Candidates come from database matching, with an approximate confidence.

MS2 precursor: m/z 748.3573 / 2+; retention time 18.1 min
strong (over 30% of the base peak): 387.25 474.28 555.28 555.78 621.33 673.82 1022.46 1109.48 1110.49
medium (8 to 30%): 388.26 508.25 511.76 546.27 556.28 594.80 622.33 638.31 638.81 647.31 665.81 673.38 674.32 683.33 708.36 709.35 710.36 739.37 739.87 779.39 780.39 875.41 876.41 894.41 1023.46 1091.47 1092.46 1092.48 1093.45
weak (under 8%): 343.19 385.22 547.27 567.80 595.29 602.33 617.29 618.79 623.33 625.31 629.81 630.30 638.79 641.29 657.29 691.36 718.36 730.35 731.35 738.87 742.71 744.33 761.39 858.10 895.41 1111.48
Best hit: HANANLSADQSPSAL
Confidence in the match: very high
Chemical formula: C61H98N20O24; Theoretical neutral mass: 1494.7063 Da; Mass error: -4.2 ppm; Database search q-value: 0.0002; Protein's organism: Homo sapiens; Measured neutral mass: 1494.700 Da
Annotated peaks:
ion	m/z
y4	387.25
y5 +S	474.28
y6 +Q	602.33
y9 +SAD	875.41
b5	508.25
b6 +L	621.33
b7 +S	708.36
b8 +A	779.39
b9 +D	894.41
b10 +Q	1022.46
b10++	511.76
b11 +S	1109.48
b11++	555.28
b13++ +PS	647.31
b7-NH3	691.36
b8-H2O	761.39
b11-H2O	1091.47
p-H2O++	739.37
y4 isotope	388.26
b6 isotope	622.33
b7 isotope	709.35
b8 isotope	780.39
b9 isotope	895.41
b10 isotope	1023.46
b11 isotope	1110.49

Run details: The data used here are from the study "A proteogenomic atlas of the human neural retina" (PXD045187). The sample was prepared from Homo sapiens. Sample details: material: neural retina; clinical group: healthy (no visual impairment). The digesting enzyme was chymotrypsin. Spectra were acquired on timsTOF Pro 2. Fragment m/z values are accurate only to about 0.5.